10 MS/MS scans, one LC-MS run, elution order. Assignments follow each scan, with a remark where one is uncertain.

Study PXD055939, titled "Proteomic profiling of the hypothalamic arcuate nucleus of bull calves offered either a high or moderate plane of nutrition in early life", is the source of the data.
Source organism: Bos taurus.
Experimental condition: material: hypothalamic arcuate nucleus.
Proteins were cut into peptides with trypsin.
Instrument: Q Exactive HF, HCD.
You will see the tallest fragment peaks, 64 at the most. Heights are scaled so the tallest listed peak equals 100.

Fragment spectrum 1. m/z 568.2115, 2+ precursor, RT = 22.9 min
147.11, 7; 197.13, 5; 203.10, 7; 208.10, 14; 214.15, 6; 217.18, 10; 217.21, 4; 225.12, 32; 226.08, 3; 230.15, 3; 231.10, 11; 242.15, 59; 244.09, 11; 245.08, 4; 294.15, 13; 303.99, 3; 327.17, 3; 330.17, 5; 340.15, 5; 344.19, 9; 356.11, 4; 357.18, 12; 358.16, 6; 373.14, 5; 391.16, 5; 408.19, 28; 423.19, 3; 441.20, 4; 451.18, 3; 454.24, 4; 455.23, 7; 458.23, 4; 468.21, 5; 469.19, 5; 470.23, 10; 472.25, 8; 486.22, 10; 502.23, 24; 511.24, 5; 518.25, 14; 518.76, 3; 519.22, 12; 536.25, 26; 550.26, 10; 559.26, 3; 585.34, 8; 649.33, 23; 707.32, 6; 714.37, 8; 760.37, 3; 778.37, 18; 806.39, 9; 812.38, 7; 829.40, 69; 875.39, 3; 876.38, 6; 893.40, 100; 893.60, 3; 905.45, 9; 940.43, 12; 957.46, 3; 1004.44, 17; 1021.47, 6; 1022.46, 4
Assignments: -
Peptide call: no peptide assigned

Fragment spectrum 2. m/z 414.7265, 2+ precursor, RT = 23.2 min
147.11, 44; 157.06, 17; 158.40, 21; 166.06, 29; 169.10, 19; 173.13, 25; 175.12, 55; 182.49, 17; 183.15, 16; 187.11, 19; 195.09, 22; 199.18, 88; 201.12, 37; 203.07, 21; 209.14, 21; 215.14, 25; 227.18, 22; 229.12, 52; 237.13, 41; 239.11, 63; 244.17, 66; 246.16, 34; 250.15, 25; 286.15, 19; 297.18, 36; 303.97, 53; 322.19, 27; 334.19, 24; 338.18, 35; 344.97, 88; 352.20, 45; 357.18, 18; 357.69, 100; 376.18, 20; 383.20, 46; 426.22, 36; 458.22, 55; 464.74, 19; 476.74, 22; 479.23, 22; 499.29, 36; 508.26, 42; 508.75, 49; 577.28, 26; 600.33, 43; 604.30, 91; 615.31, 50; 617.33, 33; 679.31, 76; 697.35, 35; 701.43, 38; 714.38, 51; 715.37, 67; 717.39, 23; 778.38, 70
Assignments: 147.11 [y1], 201.12 [a2], 229.12 [b2], 244.17 [y2], 250.15 [y5++], 499.29 [y5], 600.33 [y6], 697.35 [y7-H2O], 715.37 [y7]
Peptide call: IDTPGTPK
Match confidence: leaning
Alternatives: none

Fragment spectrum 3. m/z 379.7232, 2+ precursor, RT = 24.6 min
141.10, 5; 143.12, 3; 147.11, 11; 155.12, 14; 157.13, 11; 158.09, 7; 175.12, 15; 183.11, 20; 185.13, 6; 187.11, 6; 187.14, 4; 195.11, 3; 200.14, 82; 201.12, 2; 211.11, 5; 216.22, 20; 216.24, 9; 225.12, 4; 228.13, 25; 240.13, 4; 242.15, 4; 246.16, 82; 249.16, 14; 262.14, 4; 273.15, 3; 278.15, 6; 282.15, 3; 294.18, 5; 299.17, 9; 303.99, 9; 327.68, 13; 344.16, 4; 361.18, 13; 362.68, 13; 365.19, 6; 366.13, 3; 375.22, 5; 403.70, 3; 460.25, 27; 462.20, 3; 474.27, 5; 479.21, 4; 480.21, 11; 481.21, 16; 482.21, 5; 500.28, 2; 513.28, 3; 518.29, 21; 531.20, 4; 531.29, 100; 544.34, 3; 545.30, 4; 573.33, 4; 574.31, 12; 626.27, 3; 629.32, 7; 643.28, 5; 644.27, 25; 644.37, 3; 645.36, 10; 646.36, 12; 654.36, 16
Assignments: 147.11 [y1], 157.13 [a2], 185.13 [b2], 262.14 [y2], 375.22 [y3], 574.31 [y5], 645.36 [y6]
Peptide call: LAAQLDK
Match confidence: leaning
Alternatives: none

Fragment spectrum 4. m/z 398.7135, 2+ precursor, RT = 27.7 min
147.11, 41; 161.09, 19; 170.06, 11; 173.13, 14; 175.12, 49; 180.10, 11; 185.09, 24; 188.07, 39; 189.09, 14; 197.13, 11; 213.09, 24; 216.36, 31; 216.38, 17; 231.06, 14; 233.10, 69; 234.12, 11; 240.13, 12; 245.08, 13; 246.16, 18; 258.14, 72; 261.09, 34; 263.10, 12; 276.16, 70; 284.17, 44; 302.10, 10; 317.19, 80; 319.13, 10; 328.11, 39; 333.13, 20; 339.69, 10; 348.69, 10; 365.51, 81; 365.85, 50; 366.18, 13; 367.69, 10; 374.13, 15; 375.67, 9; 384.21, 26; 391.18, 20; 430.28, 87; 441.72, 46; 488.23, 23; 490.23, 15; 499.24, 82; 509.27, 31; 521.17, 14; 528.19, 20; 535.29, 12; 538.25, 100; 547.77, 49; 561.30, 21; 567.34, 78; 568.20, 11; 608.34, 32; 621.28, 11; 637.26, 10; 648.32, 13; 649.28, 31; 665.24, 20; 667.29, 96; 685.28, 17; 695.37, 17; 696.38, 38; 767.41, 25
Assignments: 147.11 [y1], 161.09 [a2], 189.09 [b2], 509.27 [y5], 608.34 [y6], 695.37 [y7]
Peptide call: TSVGSFAK
Match confidence: leaning
Alternatives: none
Looks chimeric with: VPDDAEHLAAR, 3+, precursor 398.54. Ions: 175.12 [y1], 197.13 [b2], 246.16 [y2], 317.19 [y3], 430.28 [y4], 567.34 [y5], 696.38 [y6], 767.41 [y7]

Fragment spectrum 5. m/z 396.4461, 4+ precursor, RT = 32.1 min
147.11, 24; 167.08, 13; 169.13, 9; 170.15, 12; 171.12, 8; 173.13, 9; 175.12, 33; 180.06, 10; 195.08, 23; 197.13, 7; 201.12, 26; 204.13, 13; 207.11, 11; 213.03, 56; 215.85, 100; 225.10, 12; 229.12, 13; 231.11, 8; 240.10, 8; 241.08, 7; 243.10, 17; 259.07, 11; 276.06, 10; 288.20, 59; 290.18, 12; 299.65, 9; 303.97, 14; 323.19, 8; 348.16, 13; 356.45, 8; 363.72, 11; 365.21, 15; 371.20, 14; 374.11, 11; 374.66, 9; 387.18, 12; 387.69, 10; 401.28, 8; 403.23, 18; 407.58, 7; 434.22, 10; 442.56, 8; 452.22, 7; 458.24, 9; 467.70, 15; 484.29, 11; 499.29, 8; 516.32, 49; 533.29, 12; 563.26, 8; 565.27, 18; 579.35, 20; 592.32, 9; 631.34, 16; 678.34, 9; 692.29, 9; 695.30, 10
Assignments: -
Peptide call: no peptide assigned

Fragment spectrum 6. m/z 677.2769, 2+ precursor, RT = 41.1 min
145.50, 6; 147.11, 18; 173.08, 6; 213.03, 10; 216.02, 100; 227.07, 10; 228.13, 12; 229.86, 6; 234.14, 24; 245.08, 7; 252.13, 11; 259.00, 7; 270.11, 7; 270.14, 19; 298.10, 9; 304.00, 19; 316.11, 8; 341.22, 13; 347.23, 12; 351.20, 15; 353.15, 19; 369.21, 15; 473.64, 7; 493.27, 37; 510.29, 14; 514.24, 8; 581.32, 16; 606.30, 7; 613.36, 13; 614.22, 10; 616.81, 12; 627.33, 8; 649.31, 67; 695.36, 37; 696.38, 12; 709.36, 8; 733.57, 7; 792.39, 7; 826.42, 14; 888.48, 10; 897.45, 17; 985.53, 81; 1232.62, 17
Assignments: -
Peptide call: no confident match

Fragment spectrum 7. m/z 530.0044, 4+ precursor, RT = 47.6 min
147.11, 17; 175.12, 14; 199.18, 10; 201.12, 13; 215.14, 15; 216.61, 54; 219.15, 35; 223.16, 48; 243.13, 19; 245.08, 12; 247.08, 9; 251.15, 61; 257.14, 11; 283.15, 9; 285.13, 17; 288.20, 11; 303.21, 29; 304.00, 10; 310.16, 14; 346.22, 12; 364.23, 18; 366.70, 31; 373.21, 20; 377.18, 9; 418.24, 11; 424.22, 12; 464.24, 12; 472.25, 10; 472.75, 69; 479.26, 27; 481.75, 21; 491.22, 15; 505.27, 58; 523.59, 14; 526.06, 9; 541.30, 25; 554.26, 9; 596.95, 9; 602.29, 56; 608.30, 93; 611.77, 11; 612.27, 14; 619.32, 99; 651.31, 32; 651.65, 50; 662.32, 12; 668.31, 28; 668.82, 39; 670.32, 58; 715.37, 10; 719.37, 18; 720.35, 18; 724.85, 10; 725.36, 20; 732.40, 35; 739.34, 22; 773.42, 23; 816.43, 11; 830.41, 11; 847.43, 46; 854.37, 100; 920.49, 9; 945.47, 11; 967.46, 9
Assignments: -
Peptide call: no peptide assigned
Part of the spectrum fits: HLIDEMDLNSDRK, 3+, precursor 529.26. Ions: 147.11 [y1], 251.15 [b2], 303.21 [y2], 364.23 [b3], 418.24 [y3], 479.26 [b4], 505.27 [y4], 608.30 [b5], 619.32 [y5], 732.40 [y6], 739.34 [b6], 847.43 [y7], 854.37 [b7], 967.46 [b8]

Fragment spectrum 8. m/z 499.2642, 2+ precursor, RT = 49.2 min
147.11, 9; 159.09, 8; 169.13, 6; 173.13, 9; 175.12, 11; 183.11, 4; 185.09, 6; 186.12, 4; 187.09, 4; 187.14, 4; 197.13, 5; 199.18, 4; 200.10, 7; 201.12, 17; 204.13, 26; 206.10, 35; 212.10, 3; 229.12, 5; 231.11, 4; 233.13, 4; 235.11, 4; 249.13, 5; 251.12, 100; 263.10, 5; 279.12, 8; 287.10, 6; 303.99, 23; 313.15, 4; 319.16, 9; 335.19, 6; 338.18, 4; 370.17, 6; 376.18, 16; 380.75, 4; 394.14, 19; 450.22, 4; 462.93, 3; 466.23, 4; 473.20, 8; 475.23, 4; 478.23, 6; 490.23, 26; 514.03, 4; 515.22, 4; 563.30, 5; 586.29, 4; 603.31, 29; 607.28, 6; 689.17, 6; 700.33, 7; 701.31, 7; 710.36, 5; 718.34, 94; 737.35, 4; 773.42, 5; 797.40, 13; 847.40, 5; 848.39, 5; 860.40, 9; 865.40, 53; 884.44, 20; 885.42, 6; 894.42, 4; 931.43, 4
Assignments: 147.11 [y1], 173.13 [a2], 183.11 [b2-H2O], 201.12 [b2], 335.19 [y3], 450.22 [y4], 563.30 [y5], 797.40 [y7], 884.44 [y8]
Peptide call: ISSFLDTSK
Match confidence: fairly confident
Alternatives: none
Bond coverage: 6 of 8
Looks chimeric with: MFDLNGDGK, 2+, precursor 498.73. Ions: 204.13 [y2], 319.16 [y3], 376.18 [y4], 394.14 [b3], 490.23 [y5], 603.31 [y6], 718.34 [y7], 865.40 [y8]

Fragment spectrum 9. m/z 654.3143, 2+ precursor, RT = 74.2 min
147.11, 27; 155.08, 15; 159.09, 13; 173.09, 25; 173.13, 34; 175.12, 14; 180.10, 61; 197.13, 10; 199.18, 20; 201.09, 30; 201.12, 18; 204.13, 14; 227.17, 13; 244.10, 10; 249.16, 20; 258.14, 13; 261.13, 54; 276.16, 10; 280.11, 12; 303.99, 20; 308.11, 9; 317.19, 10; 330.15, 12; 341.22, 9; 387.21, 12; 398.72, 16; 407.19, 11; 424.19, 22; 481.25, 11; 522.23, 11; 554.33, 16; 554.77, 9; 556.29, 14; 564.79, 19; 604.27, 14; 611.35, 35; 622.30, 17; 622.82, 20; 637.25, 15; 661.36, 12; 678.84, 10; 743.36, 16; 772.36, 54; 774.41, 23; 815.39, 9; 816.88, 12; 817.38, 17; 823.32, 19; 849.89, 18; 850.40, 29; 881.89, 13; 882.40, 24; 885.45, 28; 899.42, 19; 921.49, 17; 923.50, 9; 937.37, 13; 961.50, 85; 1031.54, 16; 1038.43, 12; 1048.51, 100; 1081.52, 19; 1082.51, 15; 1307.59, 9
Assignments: -
Peptide call: unknown
Part of the spectrum fits: YPIEHGIITNWDDMEK, 3+, precursor 654.31. Ions: 147.11 [y1], 276.16 [y2], 407.19 [y3], 522.23 [y4], 637.25 [y5], 823.32 [y6], 923.50 [b8], 937.37 [y7], 1038.43 [y8]

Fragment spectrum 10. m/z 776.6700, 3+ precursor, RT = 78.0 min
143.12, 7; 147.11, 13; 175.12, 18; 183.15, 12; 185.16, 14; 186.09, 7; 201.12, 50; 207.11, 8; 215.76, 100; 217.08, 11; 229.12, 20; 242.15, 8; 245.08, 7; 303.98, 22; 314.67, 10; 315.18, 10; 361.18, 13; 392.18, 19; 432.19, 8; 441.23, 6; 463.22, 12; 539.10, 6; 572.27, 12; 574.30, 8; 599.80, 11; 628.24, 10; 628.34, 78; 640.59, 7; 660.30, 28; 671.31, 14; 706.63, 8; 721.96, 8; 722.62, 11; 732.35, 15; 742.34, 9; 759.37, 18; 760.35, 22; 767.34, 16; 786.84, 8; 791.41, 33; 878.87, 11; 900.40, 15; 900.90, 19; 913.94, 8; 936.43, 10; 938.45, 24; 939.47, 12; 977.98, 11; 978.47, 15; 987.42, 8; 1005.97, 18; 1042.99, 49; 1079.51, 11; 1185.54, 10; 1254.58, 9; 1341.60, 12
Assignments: -
Peptide call: not identified